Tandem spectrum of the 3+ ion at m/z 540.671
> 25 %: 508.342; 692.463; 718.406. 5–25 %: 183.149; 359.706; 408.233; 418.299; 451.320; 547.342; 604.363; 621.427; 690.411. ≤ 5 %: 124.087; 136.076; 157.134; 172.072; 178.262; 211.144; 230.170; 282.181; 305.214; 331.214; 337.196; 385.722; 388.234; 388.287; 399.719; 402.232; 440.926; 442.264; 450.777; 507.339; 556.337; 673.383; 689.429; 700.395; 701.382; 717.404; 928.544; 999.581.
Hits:
1. (+304.21)-LEGNPIALGK(+304.21) (0.99)
PTMs: a TMTpro tag on the N-terminus and a TMTpro tag on K10; Formula: C61[13C]14H128N14[15N]4O20; Calculated mass: 1618.9903 Da; Share of listed intensity explained: 81%
What each peak is: 172.072 -> int. GN | 183.149 -> int. PI-CO | 211.144 -> int. PI | 282.181 -> int. PIA | 305.214 -> intact tag | 418.299 -> b1 | 451.320 -> y1 | 508.342 -> y2 | 547.342 -> b2 | 604.363 -> b3 | 621.427 -> y3 | 690.411 -> a4 | 692.463 -> y4 | 700.395 -> b4-H2O | 701.382 -> b4-NH3 | 718.406 -> b4 | 928.544 -> b6 | 999.581 -> b7

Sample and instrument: Origin (species): Mus musculus. Conditions of this sample: material: heart. Proteolysis was carried out with trypsin. How were the spectra acquired? On Orbitrap Fusion Lumos, using HCD.